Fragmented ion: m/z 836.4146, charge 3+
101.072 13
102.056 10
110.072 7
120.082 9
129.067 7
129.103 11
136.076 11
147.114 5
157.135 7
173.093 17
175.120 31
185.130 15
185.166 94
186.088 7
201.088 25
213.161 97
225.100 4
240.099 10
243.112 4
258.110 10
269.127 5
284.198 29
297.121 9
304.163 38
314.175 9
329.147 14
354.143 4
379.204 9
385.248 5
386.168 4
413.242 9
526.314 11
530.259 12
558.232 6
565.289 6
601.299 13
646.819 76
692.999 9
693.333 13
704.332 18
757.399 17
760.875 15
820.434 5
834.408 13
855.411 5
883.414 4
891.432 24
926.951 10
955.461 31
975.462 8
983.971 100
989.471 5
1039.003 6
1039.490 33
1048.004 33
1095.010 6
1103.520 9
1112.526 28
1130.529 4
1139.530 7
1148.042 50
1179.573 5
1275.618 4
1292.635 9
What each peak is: Q immonium = 101.072, E immonium = 102.056, F immonium = 120.082, int(GA) = 129.067, Y immonium = 136.076, int(LA-CO) = 157.135, int(AE-CO) = 173.093, y(1) = 175.120, int(LA) = 185.130, a(2) = 185.166, int(QG) = 186.088, int(AE) = 201.088, b(2) = 213.161, int(EQ-H2O) = 240.099, int(QGG) = 243.112, int(EQ) = 258.110, b(3) = 284.198, y(2) = 304.163, int(LAE) = 314.175, int(AEQ) = 329.147, y(6)++ = 379.204, a(4) = 385.248, int(AEQG) = 386.168, b(4) = 413.242, y(4) = 530.259, y(10)++ = 565.289, y(5) = 601.299, y(11)++ = 646.819, y(12)++ = 704.332, y(6) = 757.399, y(13)++ = 760.875, y(14)++ = 834.408, y(15)++ = 891.432, y(16)++ = 926.951, y(17)++ = 955.461, y(18)-NH3++ = 975.462, y(18)++ = 983.971, y(19)-H2O++ = 1039.003, y(19)-NH3++ = 1039.490, y(19)++ = 1048.004, y(20)-H2O++ = 1103.520, y(20)++ = 1112.526, y(21)-NH3++ = 1139.530, y(21)++ = 1148.042, y(11) = 1292.635
Suggested sequence: VLAEQGGANFLDYGSIDRAPEER
Estimated confidence: 99%
Also possible: n/a
Modifications: none | Calculated mass: 2506.2088 Da | Precursor mass error: +5.2 ppm | Share of listed intensity explained: 89% | Protein: Elongation factor Tu (TUF1, Q5ABC3) | Residues: 59-81 | Protein's organism: Candida albicans

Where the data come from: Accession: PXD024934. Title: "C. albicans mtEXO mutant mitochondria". Sample origin: Candida albicans. Recorded for this sample: material: isolated mitochondria; extract: FASP trypsin digest. The protease used was trypsin. Peptides were fragmented with HCD and the spectra were recorded on LTQ Orbitrap Elite.